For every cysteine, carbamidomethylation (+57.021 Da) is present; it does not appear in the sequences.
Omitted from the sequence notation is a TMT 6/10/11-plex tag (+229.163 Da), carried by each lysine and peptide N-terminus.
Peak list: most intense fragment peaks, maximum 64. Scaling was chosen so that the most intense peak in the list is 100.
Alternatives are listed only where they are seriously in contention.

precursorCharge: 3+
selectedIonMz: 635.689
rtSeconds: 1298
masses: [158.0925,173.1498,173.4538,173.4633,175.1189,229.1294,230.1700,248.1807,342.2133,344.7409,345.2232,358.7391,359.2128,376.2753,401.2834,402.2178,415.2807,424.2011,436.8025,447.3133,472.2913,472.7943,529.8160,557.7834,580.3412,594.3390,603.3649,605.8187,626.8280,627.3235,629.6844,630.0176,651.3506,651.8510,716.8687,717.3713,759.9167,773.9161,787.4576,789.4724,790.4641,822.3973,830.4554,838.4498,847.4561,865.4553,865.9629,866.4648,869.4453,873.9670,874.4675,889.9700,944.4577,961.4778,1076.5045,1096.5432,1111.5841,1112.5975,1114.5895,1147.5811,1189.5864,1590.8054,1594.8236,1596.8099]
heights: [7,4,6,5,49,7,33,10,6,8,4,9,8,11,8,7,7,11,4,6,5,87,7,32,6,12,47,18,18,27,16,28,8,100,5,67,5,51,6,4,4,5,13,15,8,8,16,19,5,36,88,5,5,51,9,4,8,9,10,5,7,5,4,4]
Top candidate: EKLDNEDMIIAR, probability 0.99
Modifications: only the fixed ones | Elemental formula: C76[13C]8H143N19[15N]2O26S | Share of listed intensity explained: 57% | Bond coverage: 11 of 11 | Protein's organism: Homo sapiens
Labelled peaks:
158.0925 → y1-NH3
175.1189 → y1
229.1294 → y2-NH3
230.1700 → tag ion
342.2133 → y3-NH3
358.7391 → b2 2+
359.2128 → b1
415.2807 → b3 2+
472.7943 → b4 2+
529.8160 → b5 2+
594.3390 → b6 2+
603.3649 → y5
629.6844 → prec-H2O 3+
630.0176 → prec-NH3 3+
651.8510 → b7 2+
717.3713 → b8 2+
773.9161 → b9 2+
830.4554 → b10 2+
944.4577 → y8-NH3
961.4778 → y8
1076.5045 → y9
1189.5864 → y10

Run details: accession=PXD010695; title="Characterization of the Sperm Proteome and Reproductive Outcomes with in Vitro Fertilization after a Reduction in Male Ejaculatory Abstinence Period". Taxonomy: Homo sapiens. Sample conditions: material: sperm from semen; clinical group: normal. The protein sample was treated with trypsin for digestion. Spectra were acquired by HCD fragmentation; the instrument was Orbitrap Fusion.